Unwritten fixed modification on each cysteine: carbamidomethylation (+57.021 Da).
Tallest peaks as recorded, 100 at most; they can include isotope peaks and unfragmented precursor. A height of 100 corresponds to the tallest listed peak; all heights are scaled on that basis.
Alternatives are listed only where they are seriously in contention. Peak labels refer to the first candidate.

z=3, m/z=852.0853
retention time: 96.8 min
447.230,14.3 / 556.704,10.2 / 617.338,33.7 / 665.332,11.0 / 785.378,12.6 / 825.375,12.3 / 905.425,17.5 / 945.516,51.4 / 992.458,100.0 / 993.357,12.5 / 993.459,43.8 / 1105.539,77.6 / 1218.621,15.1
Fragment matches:
| m/z | ion |
|---|---|
| 447.230 | y4 |
| 617.338 | y6 |
| 665.332 | b6 |
| 905.425 | y8 |
| 992.458 | y9 |
| 993.459 | y9 iso1 |
| 1105.539 | y10 |
Best match: DVFGFVAGSDQLNVISCQGLSQGR
How sure: fairly confident, 90%
Modifications: only the fixed ones; Formula: C109H172N32O37S; Calculated mass: 2553.2282 Da; Precursor mass error: +2.3 ppm; Protein's organism: Mus musculus; Neutral mass: 2553.234 Da

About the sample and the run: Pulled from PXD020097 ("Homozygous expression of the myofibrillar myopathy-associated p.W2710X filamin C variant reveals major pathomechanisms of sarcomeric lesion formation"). Organism(s): Mus musculus. Experimental condition: material: soleus muscle fiber sarcoplasm, laser-microdissected; extract: tryptic digest. The enzyme used for digestion was trypsin. Analysis was carried out on Q Exactive.